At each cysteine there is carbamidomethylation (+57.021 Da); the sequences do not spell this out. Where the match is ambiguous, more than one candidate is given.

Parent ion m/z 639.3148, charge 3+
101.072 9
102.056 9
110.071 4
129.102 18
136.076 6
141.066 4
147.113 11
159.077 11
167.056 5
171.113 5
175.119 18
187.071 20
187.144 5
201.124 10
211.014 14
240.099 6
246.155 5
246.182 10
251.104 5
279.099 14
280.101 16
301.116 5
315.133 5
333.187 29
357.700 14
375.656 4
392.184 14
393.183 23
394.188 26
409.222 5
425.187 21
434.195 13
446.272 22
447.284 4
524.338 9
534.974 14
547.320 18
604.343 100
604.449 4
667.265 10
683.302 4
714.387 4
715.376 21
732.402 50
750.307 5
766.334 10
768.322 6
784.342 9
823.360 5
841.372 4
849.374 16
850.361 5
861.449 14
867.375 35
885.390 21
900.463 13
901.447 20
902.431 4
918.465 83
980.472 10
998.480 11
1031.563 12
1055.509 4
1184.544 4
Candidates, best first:
  VTAHCNTTIGEQGTLSAR (prob. 0.99)
Formula: C77H130N26O29S
Calculated mass: 1914.9218 Da
Mass error: +0.4 ppm
Matched intensity: 69%
Bonds covered: 14 of 17
Species: Clostridioides difficile
Precursor neutral mass: 1914.923 Da
Assignments: 101.072 [Q immonium], 102.056 [E immonium], 110.071 [H immonium], 141.066 [int GT-H2O], 159.077 [int GT], 171.113 [int IG], 175.119 [y1], 187.071 [int GE], 201.124 [b2], 246.155 [y2], 315.133 [int GEQ], 333.187 [y3], 357.700 [y7-H2O^2], 409.222 [b4], 434.195 [b8-H2O^2], 446.272 [y4], 547.320 [y5], 604.343 [y6], 683.302 [b6], 714.387 [y7-H2O], 715.376 [y7-NH3], 732.402 [y7], 766.334 [b7-H2O], 784.342 [b7], 861.449 [y8], 867.375 [b8-H2O], 885.390 [b8], 900.463 [y9-H2O], 901.447 [y9-NH3], 918.465 [y9], 980.472 [b9-H2O], 998.480 [b9], 1031.563 [y10], 1055.509 [b10], 1184.544 [b11]

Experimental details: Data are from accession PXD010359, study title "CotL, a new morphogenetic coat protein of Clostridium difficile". Sampled organism(s): Clostridioides difficile 630. Recorded for this sample: strain: 630; material: spores; extract: total spore proteins, urea 8 M. Digestion enzyme: trypsin. MS2 spectra: HCD, acquired on Q Exactive HF.